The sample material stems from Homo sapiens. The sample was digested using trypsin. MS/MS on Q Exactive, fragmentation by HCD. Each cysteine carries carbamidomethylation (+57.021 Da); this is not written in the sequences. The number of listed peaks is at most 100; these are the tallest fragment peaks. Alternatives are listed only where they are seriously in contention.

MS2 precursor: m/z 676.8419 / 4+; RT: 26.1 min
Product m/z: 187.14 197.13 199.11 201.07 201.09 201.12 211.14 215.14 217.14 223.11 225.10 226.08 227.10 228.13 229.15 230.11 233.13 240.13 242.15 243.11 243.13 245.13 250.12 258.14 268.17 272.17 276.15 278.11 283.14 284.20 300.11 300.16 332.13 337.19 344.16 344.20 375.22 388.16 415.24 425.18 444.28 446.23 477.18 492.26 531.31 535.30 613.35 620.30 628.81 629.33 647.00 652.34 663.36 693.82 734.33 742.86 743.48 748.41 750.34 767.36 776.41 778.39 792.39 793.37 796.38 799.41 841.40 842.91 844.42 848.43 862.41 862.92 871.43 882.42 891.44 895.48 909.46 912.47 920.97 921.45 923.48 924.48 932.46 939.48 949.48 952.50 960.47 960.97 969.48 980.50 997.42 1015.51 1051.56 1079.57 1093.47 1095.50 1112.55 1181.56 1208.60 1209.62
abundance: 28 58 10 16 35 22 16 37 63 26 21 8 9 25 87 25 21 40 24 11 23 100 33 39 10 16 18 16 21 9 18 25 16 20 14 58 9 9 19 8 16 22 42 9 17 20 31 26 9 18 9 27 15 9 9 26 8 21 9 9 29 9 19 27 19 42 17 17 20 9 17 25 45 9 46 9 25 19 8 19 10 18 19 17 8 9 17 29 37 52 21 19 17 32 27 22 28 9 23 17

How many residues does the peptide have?
Length: 22 residues.

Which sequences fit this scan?
ITQNYFPVGTVVEYECRPGYRR 99%

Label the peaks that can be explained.
a(2)	187.14
b(2)-H2O	197.13
b(2)	215.14
y(4)^2+	276.15
b(5)	620.30
y(9)^2+	628.81
y(11)-NH3^2+	734.33
y(11)^2+	742.86
b(6)-NH3	750.34
b(6)	767.36
y(12)^2+	792.39
y(13)^2+	842.91
y(14)-H2O^2+	862.41
y(14)-NH3^2+	862.92
y(14)^2+	871.43
y(15)^2+	920.97
y(16)-H2O^2+	960.47
y(16)-NH3^2+	960.97
y(16)^2+	969.48
y(19)^2+	1181.56

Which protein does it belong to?
Complement decay-accelerating factor (CD55, P08174), residues 114 to 135.

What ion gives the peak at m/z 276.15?
m/z 276.15 is assigned as y(4)^2+, that is, the last 4 residues (GYRR), charge 2+.